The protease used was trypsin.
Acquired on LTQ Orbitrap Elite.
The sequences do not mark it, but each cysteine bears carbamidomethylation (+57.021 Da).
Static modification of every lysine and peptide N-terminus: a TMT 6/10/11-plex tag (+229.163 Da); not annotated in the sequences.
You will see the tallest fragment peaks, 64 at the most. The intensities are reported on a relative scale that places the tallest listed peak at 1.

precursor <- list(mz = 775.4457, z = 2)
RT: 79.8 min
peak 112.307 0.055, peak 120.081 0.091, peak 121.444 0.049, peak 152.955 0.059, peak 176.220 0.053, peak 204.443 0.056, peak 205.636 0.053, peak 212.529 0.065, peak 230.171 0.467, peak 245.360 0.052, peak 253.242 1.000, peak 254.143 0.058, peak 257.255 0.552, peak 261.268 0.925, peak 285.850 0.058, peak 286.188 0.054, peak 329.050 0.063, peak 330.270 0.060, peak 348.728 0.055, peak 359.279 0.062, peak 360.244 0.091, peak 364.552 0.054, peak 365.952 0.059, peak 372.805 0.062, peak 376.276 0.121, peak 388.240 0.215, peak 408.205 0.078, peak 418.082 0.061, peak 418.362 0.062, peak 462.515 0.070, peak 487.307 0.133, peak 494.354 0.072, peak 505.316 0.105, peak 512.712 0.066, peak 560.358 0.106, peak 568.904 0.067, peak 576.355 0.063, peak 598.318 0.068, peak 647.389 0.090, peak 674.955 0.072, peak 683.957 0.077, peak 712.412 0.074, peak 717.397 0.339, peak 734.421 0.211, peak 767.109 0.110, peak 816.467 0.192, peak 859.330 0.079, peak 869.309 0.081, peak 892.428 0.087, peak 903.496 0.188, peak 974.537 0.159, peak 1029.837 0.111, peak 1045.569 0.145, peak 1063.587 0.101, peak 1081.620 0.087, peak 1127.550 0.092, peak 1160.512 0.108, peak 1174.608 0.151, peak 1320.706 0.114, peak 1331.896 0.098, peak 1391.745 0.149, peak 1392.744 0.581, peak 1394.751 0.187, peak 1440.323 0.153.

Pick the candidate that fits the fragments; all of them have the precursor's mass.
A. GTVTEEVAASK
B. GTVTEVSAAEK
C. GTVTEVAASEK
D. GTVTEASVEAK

(B)
Matches among the b and y ions: 6 for A, 14 for B, 10 for C and 8 for D.

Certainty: confident, 99%
Interpreted peaks: 230.171 intact tag; 717.397 b5; 388.240 b2; 734.421 y5; 816.467 b6; 903.496 b7; 974.537 b8; 1174.608 b10; 1045.569 b9; 487.307 b3; 376.276 y1; 505.316 y2; 1063.587 y8; 360.244 a2; 647.389 y4; 576.355 y3